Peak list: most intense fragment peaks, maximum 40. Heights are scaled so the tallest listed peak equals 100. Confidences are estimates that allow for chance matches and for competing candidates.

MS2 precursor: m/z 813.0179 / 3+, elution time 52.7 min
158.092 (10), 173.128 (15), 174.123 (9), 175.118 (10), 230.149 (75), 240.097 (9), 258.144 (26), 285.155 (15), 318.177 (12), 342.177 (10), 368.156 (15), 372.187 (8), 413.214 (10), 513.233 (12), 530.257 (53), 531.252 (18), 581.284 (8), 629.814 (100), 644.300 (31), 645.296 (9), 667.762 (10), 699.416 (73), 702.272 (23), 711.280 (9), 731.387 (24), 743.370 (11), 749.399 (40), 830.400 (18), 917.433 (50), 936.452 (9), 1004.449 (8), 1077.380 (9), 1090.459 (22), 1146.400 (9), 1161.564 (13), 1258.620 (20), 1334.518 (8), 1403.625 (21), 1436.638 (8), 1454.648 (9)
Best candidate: [Carbamidomethyl]-TVNYDSHDETDSVSSVNPDNGK
Confidence: 30%
Fragment assignments:
- 230.15: a2
- 530.26: y5
- 917.43: y9
- 644.30: y6
- 258.14: b2
- 702.27: b12-18(2+)
- 1090.46: y20(2+)
- 830.40: y8
- 513.23: y5-17
- 318.18: y3
- 743.37: y7
- 667.76: b11(2+)
- 711.28: b12(2+)
- 372.19: b3
- 1334.52: b11

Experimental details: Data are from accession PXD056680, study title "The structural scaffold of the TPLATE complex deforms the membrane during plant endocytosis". The sample analysed here came from Arabidopsis thaliana. Proteins were digested with trypsin.